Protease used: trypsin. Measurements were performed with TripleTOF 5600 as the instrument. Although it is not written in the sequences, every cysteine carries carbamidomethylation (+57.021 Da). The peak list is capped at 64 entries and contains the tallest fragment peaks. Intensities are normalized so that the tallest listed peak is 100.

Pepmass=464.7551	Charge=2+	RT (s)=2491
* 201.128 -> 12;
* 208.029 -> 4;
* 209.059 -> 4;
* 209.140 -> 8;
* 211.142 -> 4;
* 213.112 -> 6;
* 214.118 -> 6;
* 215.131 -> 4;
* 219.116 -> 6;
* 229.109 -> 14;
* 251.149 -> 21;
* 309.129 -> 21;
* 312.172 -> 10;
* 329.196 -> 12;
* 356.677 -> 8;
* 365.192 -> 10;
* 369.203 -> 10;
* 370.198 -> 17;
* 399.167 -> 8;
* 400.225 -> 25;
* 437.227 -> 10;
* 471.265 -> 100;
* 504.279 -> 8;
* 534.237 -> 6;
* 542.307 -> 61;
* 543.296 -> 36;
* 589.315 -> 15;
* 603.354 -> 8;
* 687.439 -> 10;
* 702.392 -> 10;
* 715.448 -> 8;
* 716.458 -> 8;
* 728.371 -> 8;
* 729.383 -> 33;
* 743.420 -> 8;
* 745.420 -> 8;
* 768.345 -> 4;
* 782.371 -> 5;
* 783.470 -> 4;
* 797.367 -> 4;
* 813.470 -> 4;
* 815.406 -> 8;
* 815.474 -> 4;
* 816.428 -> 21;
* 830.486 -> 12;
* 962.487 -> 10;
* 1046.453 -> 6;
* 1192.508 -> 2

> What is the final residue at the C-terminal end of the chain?
Arginine, written R.

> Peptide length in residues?
It contains 9 residues.

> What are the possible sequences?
{"LSWAAAPGR": "99%"}

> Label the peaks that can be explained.
internal AAA: 214.118
y3-NH3: 312.172
y3: 329.196
y4: 400.225
y5: 471.265
y6: 542.307
y7: 728.371
y8: 815.406